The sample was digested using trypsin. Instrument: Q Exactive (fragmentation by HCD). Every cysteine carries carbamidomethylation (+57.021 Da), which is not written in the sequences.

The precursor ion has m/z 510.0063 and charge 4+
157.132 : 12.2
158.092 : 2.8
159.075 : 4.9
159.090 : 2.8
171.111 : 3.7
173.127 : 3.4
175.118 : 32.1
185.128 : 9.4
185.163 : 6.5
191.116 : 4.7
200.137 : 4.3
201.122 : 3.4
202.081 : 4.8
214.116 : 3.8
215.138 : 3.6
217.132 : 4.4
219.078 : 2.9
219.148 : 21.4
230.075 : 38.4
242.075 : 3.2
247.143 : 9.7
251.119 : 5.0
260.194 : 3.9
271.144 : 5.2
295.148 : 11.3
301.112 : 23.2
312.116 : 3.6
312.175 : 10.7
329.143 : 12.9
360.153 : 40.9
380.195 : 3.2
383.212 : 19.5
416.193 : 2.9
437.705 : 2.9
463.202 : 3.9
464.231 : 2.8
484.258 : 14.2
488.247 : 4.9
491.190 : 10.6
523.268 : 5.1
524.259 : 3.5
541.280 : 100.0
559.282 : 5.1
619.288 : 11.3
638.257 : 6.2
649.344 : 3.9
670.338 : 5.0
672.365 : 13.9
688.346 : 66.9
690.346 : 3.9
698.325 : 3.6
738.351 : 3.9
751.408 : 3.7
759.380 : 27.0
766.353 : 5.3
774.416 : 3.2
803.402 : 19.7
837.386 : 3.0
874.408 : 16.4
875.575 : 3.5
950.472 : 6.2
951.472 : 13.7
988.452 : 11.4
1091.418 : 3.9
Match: SLTSLGDIYVNDAFGTAHR
Certainty: 0.99
Next best: -
PTMs: none | Chemical formula: C89H137N25O30 | Calculated mass: 2035.9963 Da | Share of listed intensity explained: 63% | Bonds covered: 12 of 18 | Neutral mass: 2035.996 Da | Residues the ladder does not order: T3-Y9
What each peak is: y5 at 541.280 | y6 at 688.346 | int(ND) at 230.075 | y1 at 175.118 | y7 at 759.380 | int(NDA) at 301.112 | y3 at 383.212 | y8 at 874.408 | y4 at 484.258 | int(VND) at 329.143 | y9 at 988.452 | y2-NH3 at 295.148 | y2 at 312.175 | b9 at 950.472 | y5 2+ at 271.144 | y5-H2O at 523.268 | y6-H2O at 670.338 | int(GT) at 159.075 | y18 4+ at 488.247 | int(ND-CO) at 202.081 | int(VN) at 214.116 | int(LG) at 171.111 | int(LT) at 215.138 | a2 at 173.127 | b2 at 201.122 | y7 2+ at 380.195 | y8 2+ at 437.705 | y1-NH3 at 158.092